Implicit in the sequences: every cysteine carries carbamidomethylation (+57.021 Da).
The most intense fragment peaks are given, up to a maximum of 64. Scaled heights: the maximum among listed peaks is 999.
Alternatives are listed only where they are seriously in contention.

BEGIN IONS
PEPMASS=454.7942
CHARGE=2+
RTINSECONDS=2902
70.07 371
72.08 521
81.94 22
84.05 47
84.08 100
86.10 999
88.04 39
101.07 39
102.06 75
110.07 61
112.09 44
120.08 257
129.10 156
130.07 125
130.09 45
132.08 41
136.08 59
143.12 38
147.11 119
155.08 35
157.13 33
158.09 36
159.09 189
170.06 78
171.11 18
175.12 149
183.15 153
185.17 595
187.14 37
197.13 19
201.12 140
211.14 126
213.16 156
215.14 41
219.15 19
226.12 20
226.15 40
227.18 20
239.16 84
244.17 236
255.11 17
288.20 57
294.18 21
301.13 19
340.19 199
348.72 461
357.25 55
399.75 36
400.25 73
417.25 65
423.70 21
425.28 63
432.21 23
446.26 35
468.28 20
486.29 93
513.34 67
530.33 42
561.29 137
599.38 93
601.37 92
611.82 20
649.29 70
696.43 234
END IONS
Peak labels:
m/z 70.07: P immonium
m/z 72.08: V immonium
m/z 84.05: E-H2O immonium
m/z 84.08: K-NH3 immonium
m/z 86.10: L/I immonium
m/z 102.06: E immonium
m/z 129.10: y1-H2O
m/z 130.09: y1-NH3
m/z 147.11: y1
m/z 183.15: internal LP-CO
m/z 185.17: a2
m/z 211.14: internal LP
m/z 213.16: b2
m/z 226.15: y2-H2O
m/z 244.17: y2
m/z 340.19: internal PLE
m/z 348.72: y6++
m/z 357.25: y3
m/z 468.28: y4-H2O
m/z 486.29: y4
m/z 599.38: y5
m/z 696.43: y6
Sequences that fit:
#1 VLPLELPK - very high
Modifications: none; Elemental formula: C44H77N9O11; Calculated mass: 907.5743 Da; Source protein: NACHT domain-containing protein (FRAAL3954, Q0RIR9); Species: Frankia alni; Order not shown by the fragments: V1-L2

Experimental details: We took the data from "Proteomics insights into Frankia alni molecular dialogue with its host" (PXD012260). Sample from Frankia alni ACN14a. Recorded for this sample: strain: ACN14a. The protease here was trypsin. Analysis was carried out on Q Exactive.